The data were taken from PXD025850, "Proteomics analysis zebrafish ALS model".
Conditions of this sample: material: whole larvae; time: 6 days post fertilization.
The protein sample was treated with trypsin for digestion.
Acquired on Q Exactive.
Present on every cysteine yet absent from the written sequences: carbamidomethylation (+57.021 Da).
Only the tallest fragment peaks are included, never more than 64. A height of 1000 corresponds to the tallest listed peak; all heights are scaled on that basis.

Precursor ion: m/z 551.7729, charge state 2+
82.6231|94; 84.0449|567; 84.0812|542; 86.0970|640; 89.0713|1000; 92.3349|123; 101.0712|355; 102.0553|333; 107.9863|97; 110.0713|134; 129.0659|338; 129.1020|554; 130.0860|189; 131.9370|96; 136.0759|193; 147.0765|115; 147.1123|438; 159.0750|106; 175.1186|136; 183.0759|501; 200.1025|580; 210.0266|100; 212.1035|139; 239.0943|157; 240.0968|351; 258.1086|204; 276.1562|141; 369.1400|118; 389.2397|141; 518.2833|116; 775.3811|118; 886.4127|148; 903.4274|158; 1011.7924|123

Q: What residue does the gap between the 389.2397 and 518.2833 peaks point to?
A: The match is glutamate (E): gap 129.0436, residue mass 129.0426.

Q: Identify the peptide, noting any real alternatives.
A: AQQEQELEK
Certainty: 99%

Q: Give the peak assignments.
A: imm L/I at 86.0970, b2 at 200.1025, imm E-H2O at 84.0449, y1-H2O at 129.1020, imm K-NH3 at 84.0812, b2-NH3 at 183.0759, y1 at 147.1123, imm Q at 101.0712, imm E at 102.0553, y1-NH3 at 130.0860, y7 at 903.4274, y7-NH3 at 886.4127, y2 at 276.1562, y3 at 389.2397, y6 at 775.3811, y4 at 518.2833

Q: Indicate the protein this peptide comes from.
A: DnaJ homolog subfamily C member 11 (dnajc11a, Q802X9), residues 418 to 426.

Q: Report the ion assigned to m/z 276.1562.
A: The peak at m/z 276.1562 is the ion y2, which here means the last 2 residues (EK), charge 1+.

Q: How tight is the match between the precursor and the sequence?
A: Compared with the calculated m/z (551.7724), the error amounts to +0.9 ppm.

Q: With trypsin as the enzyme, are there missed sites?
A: Zero missed sites.